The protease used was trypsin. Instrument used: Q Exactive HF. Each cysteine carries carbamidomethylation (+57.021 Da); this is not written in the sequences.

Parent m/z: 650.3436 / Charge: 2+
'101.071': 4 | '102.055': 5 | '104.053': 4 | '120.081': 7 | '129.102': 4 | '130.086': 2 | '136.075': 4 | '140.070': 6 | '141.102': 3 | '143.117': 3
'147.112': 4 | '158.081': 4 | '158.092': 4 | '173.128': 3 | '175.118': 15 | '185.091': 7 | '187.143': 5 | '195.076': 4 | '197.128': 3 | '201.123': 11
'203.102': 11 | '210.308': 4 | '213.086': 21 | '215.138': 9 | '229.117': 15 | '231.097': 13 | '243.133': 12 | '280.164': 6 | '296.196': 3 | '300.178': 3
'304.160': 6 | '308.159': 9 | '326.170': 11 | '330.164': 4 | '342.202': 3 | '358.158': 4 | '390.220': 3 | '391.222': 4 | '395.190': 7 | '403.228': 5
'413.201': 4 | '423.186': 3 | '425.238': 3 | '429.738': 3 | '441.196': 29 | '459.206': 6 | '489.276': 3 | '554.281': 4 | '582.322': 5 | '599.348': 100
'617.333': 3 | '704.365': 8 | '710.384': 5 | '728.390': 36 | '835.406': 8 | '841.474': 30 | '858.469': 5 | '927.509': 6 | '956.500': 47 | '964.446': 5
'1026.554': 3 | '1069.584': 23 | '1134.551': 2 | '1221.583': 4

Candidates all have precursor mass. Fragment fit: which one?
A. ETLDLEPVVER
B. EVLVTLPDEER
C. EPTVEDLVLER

Candidate A, ETLDLEPVVER.

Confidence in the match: very high
Peaks accounted for: y5 = 599.348 | y8 = 956.500 | y6 = 728.390 | y7 = 841.474 | b4-H2O = 441.196 | y9 = 1069.584 | b2-H2O = 213.086 | int LD = 229.117 | y1 = 175.118 | b2 = 231.097 | int LE = 243.133 | b3-H2O = 326.170 | a2 = 203.102 | int LD-CO = 201.123 | int TL = 215.138 | y2 = 304.160 | b4 = 459.206 | y6-H2O = 710.384 | int TL-CO = 187.143 | y3 = 403.228 | a1 = 102.055 | y5-NH3 = 582.322 | int TLD = 330.164 | int DLE = 358.158 | b5-H2O = 554.281 | y1-NH3 = 158.092 | int PV = 197.128 | int PVV = 296.196 | y5^2+ = 300.178 | int EPVV = 425.238 | int LDL = 342.202
Further peaks fit a co-eluting peptide: ASNAGGVAVSGLEMSQNSLR (3+, m/z 649.99): y4 = 489.276 | y5 = 617.333 | y6 = 704.365 | y7 = 835.406 | y8 = 964.446 | y10 = 1134.551 | y11 = 1221.583